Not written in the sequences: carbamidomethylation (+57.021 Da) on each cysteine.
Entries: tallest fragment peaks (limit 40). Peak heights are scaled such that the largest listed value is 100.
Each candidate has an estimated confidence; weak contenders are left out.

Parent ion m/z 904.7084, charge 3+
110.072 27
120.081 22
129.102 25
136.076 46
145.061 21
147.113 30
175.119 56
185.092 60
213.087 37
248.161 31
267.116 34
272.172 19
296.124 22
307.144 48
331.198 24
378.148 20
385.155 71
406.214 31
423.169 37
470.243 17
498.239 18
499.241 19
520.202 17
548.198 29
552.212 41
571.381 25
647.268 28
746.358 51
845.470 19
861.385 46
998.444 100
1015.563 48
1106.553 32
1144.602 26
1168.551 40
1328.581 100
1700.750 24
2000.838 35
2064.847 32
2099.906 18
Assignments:
  175.119 y(1)
  746.358 y(6)
  861.385 y(7)
  998.444 y(8)
  1168.551 y(10)
  1328.581 y(11)
  1700.750 y(14)
  2064.847 y(17)
  213.087 b(2)
  2000.838 y(17)-CH4SO
  185.092 a(2)
  110.072 immonium H
  136.076 immonium Y
Assignment: DPNGYTGCM[Oxidation]WSVCGIHDQGWAER (90%)
Theoretical neutral mass: 2711.0951 Da
Share of listed intensity explained: 46%
Backbone bonds with an ion: 9 of 22
Species: Trichoplusia ni

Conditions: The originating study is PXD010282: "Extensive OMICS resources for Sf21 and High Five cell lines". The study's record names Spodoptera frugiperda and Trichoplusia ni. Sample conditions: strain: Sf21; material: cells; extract: tryptic peptides, high pH reversed-phase prefractionated; method: MaxQuant Andromeda peak list, HCD FTMS. Enzyme used for proteolysis: trypsin. The software merged each recognised isotope cluster into one peak at charge 1.